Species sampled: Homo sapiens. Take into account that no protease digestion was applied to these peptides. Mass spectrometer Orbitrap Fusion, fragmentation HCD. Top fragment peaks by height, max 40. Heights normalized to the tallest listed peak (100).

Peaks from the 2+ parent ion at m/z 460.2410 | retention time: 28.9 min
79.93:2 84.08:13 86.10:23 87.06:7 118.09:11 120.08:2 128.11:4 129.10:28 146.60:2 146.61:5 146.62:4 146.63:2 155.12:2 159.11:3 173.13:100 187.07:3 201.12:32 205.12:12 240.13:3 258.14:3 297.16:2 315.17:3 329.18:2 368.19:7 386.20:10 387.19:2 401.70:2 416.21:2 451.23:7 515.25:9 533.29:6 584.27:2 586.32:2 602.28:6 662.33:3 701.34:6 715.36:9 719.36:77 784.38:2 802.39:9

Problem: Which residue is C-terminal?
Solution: Valine, written V.

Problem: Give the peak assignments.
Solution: 118.09 [y1], 205.12 [y2], 533.29 [y5], 662.33 [y6], 719.36 [y7], 201.12 [b2], 258.14 [b3], 387.19 [b4], 586.32 [b6], 715.36 [b7], 802.39 [b8], 401.70 [b8^2], 701.34 [y7-H2O], 240.13 [b3-H2O], 784.38 [b8-H2O], 173.13 [a2], 451.23 [parent-H2O^2], 187.07 [internal GE], 297.16 [internal GEK-H2O], 315.17 [internal GEK], 329.18 [internal EKA], 386.20 [internal GEKA], 416.21 [internal KAES], 84.08 [imm K-NH3], 86.10 [imm L/I]

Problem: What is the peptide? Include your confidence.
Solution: SLGEKAESV - 99%